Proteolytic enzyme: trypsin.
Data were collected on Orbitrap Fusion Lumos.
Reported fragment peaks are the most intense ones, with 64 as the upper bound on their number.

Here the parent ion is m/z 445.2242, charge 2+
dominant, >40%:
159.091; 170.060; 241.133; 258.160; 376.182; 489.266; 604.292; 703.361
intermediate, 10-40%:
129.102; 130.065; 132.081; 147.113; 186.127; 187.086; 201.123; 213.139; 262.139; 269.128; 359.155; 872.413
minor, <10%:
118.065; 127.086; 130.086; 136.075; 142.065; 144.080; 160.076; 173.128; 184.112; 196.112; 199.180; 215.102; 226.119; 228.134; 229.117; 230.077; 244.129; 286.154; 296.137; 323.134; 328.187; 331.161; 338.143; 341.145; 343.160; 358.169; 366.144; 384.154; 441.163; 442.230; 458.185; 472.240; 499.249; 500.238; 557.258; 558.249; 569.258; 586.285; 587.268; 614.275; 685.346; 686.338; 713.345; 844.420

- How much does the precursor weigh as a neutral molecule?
  Using (m/z − 1.00728) × 2, the mass is 888.434 Da.

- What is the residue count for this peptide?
  7 residues in total.

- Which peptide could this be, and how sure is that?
  WVDINDK
Match confidence: confident, 99%

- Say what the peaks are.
  129.102 y1-H2O; 130.086 y1-NH3; 147.113 y1; 159.091 immonium W; 201.123 internal DI-CO; 215.102 internal VD; 228.134 internal IN; 229.117 internal DI; 230.077 internal ND; 244.129 y2-H2O; 258.160 a2; 262.139 y2; 286.154 b2; 328.187 internal VDI; 343.160 internal DIN; 358.169 y3-H2O; 359.155 y3-NH3; 376.182 y3; 442.230 internal VDIN; 458.185 internal DIND; 472.240 y4-NH3; 489.266 y4; 586.285 y5-H2O; 587.268 y5-NH3; 604.292 y5; 685.346 y6-H2O; 686.338 y6-NH3; 703.361 y6

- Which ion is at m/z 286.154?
  Assignment for m/z 286.154: b2, i.e. the first 2 residues (WV), charge 1+.

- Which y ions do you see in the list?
  y1, y2, y3, y4, y5 and y6.